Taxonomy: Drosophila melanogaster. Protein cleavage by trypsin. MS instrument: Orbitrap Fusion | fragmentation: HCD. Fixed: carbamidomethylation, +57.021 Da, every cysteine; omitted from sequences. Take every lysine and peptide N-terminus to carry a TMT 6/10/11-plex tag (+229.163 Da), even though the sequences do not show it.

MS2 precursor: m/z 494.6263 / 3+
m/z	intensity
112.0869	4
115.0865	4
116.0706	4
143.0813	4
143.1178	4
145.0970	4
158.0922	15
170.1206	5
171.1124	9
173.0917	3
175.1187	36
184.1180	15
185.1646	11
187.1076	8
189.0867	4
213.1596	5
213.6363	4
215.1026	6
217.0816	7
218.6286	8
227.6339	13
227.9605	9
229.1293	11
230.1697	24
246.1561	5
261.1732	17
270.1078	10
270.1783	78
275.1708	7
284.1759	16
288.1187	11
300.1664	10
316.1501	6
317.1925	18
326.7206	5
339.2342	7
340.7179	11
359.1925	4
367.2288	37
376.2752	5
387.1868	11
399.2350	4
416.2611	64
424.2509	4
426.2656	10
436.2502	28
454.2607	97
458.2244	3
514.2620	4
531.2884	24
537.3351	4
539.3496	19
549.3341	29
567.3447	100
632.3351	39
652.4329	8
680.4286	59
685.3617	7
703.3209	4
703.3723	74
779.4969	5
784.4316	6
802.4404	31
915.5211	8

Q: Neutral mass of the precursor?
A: 1480.857 Da, from (m/z − 1.00728) × 3.

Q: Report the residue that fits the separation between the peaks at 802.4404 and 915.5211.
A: They sit 113.0807 apart, and that matches leucine or isoleucine (L/I) (residue mass 113.0841).

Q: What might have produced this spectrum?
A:
1) HSILVATDVAAR: 99%

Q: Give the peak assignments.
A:
m/z 112.0869: imm(R-NH3)
m/z 115.0865: int(AA-CO)
m/z 143.0813: int(AA)
m/z 143.1178: int(VA-CO)
m/z 145.0970: int(AT-CO)
m/z 158.0922: y1-NH3
m/z 171.1124: int(VA)
m/z 173.0917: int(AT)
m/z 175.1187: y1
m/z 184.1180: b1++
m/z 185.1646: int(LV-CO)
m/z 187.1076: int(DV-CO)
m/z 189.0867: int(TD-CO)
m/z 213.1596: int(LV)
m/z 215.1026: int(DV)
m/z 217.0816: int(TD)
m/z 218.6286: b2-H2O++
m/z 227.6339: b2++
m/z 229.1293: y2-NH3
m/z 230.1697: whole tag
m/z 246.1561: y2
m/z 270.1078: int(ATD-H2O)
m/z 275.1708: b3-H2O++
m/z 284.1759: b3++
m/z 288.1187: int(ATD)
m/z 300.1664: y3-NH3
m/z 316.1501: int(TDV)
m/z 317.1925: y3
m/z 339.2342: a1
m/z 340.7179: b4++
m/z 367.2288: b1
m/z 387.1868: int(VATD)
m/z 399.2350: y4-NH3
m/z 416.2611: y4
m/z 426.2656: a2
m/z 436.2502: b2-H2O
m/z 454.2607: b2
m/z 514.2620: y5-NH3
m/z 531.2884: y5
m/z 539.3496: a3
m/z 549.3341: b3-H2O
m/z 567.3447: b3
m/z 632.3351: y6
m/z 652.4329: a4
m/z 680.4286: b4
m/z 685.3617: y7-H2O
m/z 703.3723: y7
m/z 779.4969: b5
m/z 784.4316: y8-H2O
m/z 802.4404: y8
m/z 915.5211: y9

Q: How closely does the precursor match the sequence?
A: Calculated m/z: 494.6261; error: +0.4 ppm.

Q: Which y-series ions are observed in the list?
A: y1, y2, y3, y4, y5, y6, y7, y8 and y9.